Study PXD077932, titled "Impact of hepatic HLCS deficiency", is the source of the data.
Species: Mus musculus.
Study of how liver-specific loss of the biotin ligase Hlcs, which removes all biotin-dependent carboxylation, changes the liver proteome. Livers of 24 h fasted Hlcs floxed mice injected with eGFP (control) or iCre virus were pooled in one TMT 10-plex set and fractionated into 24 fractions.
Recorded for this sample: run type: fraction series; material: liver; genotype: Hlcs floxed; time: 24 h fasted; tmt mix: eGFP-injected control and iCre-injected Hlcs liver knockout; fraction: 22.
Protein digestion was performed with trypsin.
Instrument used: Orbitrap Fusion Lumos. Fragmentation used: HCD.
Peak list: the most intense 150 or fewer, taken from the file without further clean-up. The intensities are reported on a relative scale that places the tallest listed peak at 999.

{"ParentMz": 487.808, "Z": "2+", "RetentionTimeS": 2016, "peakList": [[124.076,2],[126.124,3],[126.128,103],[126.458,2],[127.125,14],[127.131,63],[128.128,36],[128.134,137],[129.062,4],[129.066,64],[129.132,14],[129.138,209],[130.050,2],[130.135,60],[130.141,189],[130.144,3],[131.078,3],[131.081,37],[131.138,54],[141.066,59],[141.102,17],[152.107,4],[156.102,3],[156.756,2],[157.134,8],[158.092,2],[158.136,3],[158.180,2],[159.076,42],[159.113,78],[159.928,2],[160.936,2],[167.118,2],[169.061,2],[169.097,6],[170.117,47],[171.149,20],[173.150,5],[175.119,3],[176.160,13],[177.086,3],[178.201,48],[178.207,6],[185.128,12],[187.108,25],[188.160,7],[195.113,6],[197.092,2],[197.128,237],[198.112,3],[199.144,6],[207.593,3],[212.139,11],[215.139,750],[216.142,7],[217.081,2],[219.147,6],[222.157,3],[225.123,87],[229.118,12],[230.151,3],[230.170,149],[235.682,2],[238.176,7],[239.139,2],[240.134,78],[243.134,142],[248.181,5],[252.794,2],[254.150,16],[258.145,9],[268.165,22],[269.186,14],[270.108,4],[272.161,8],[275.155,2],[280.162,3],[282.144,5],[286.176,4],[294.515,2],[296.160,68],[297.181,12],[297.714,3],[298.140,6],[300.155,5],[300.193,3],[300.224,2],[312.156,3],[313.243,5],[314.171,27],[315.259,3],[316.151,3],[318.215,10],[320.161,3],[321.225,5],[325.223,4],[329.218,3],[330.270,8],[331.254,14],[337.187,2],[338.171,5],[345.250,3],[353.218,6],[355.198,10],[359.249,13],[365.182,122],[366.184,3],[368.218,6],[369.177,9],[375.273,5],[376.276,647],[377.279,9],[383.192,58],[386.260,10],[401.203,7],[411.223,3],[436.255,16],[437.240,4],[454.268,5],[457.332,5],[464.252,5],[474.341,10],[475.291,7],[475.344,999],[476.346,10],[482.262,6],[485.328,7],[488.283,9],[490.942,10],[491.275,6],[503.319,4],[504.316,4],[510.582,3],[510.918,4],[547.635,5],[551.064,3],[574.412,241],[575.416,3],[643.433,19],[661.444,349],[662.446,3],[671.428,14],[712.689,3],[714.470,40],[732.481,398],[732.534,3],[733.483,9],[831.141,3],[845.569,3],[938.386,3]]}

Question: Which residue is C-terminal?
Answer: K, lysine.

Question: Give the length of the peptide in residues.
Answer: Residue count: 7.

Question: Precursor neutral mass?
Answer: The m/z less the proton mass (1.00728), all multiplied by 2, is 973.601 Da.

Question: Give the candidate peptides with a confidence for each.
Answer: {"EIASVVK[TMT6plex]": 0.99}

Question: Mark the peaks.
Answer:
y1: 376.276
y2: 475.344
y3: 574.412
y4: 661.444
y5: 732.481
y6: 845.569
b2: 243.134
b3: 314.171
b4: 401.203
y1-NH3: 359.249
y2-H2O: 457.332
y4-H2O: 643.433
y5-H2O: 714.470
b2-H2O: 225.123
b3-H2O: 296.160
b4-H2O: 383.192
b5-H2O: 482.262
a2: 215.139
a3: 286.176
internal AS-CO: 131.081
internal AS-H2O: 141.066
internal IA-CO: 157.134
internal AS: 159.076
internal SV-CO: 159.113
internal SV-H2O: 169.097
internal VV-CO: 171.149
internal IA: 185.128
internal SV: 187.108
internal VV: 199.144
internal ASV-H2O: 240.134
internal IAS-H2O: 254.150
internal ASV: 258.145
internal IAS: 272.161
cleaved tag: 230.170
reporter: 126.124
reporter: 126.128
reporter: 127.125
reporter: 127.131
reporter: 128.128
reporter: 128.134
reporter: 129.132
reporter: 129.138
reporter: 130.135
reporter: 130.141
reporter: 130.144
reporter: 131.138
a2 isotope: 216.142
y1 isotope: 377.279
y2 isotope: 476.346
y3 isotope: 575.416
y4 isotope: 662.446
y5 isotope: 733.483

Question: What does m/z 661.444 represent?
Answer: The peak at m/z 661.444 is assigned to y4, which represents the last 4 residues (SVVK), charge 1+.

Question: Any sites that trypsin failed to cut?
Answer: Missed cleavages: none.

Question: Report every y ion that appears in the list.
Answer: y1, y2, y3, y4, y5 and y6.